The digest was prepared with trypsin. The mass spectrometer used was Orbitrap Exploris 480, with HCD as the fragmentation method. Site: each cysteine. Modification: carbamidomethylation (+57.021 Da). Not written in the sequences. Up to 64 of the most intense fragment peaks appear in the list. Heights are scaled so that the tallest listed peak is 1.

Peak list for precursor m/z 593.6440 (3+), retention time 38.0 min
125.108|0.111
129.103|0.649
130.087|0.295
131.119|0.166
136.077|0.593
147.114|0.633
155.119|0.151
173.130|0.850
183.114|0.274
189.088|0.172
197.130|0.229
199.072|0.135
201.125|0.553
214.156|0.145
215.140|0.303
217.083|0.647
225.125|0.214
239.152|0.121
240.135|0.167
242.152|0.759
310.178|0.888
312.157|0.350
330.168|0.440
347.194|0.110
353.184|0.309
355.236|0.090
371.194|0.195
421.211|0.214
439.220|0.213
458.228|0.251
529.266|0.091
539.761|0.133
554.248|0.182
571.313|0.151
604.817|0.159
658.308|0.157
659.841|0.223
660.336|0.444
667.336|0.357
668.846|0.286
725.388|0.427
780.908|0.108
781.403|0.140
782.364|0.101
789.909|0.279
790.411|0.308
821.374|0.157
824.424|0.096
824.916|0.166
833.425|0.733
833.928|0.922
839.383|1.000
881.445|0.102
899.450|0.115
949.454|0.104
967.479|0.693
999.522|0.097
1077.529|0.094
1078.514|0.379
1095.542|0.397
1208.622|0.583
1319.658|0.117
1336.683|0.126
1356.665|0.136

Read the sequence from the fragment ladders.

The precursor ion at m/z 593.6440 carries charge 3+, so its neutral mass is 1777.910 Da.

For the y series, read from the C-terminus and start from water plus a proton (19.018):
y1 147.114: +128.096 = K
y2 310.178: +163.064 = Y
y3 439.220: +129.042 = E
y4 554.248: +115.028 = D
y5 667.336: +113.088 = L/I
y6 782.364: +115.028 = D
y7 839.383: +57.019 = G
y8 967.479: +128.096 = K
y9 1095.542: +128.063 = Q
y10 1208.622: +113.080 = L/I
y11 1336.683: +128.061 = Q
Final y -> MH+: 442.23 = an open gap

Stepping through the b ions from the N-terminus, beginning from a proton (1.007):
b2 201.125: +200.118 = maybe L/I + S, or T + V; order not shown
b3 330.168: +129.043 = E
b5 571.313: +241.145 = maybe L/I + Q; order not shown

b 330.168 plus y 1336.683 differs from the neutral mass plus two protons by 113.07 = L/I

That gives <200.118>ELQLQKGDLDEYK; these steps do not settle the rest. Mass does not tell L from I, so L stands for either.

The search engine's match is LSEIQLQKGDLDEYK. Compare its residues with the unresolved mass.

Gap 200.118 -> LS (200.116)
Calculated mass 1777.910 Da; observed 1777.910 Da.

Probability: 99%
Peak labels:
mz,ion
129.103,y1-H2O+
130.087,y1-NH3+
136.077,Y immonium
147.114,y1+
173.130,a2+
183.114,b2-H2O+
189.088,SE-CO internal
199.072,SE-H2O internal
201.125,b2+
214.156,IQ-CO internal
217.083,SE internal
242.152,IQ internal
310.178,y2+
312.157,b3-H2O+
330.168,b3+
353.184,EIQ-H2O internal
355.236,IQL internal
371.194,EIQ internal
421.211,y3-H2O+
439.220,y3+
458.228,SEIQ internal
539.761,y9-NH3++
554.248,y4+
571.313,b5+
604.817,y10++
659.841,y11-H2O++
660.336,y11-NH3++
667.336,y5+
668.846,y11++
725.388,y12++
780.908,y13-H2O++
781.403,y13-NH3++
782.364,y6+
789.909,y13++
790.411,y13++ iso1
821.374,y7-H2O+
824.424,y14-H2O++
824.916,y14-NH3++
833.425,y14++
833.928,y14++ iso1
839.383,y7+
967.479,y8+
1077.529,y9-H2O+
1078.514,y9-NH3+
1095.542,y9+
1208.622,y10+
1319.658,y11-NH3+
1336.683,y11+